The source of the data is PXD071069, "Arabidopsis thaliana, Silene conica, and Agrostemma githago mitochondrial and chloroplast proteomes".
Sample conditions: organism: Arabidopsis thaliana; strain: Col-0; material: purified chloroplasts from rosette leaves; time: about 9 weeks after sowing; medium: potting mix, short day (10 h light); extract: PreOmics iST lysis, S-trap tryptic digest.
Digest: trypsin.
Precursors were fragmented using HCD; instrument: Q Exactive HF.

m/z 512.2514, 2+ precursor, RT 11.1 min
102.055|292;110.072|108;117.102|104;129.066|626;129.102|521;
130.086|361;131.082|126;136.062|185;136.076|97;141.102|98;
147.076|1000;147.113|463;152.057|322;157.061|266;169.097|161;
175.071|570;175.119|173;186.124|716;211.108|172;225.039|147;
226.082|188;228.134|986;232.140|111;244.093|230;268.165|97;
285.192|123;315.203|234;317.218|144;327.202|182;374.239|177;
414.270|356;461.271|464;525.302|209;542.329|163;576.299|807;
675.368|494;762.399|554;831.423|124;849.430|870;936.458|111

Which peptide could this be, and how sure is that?
SSSSVDSGGLK (0.99)

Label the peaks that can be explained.
147.113	y1
317.218	y3
374.239	y4
461.271	y5
576.299	y6
675.368	y7
762.399	y8
849.430	y9
936.458	y10
175.071	b2
129.102	y1-18
130.086	y1-17
831.423	y9-18
157.061	b2-18
244.093	b3-18
147.076	a2
228.134	internal-GGL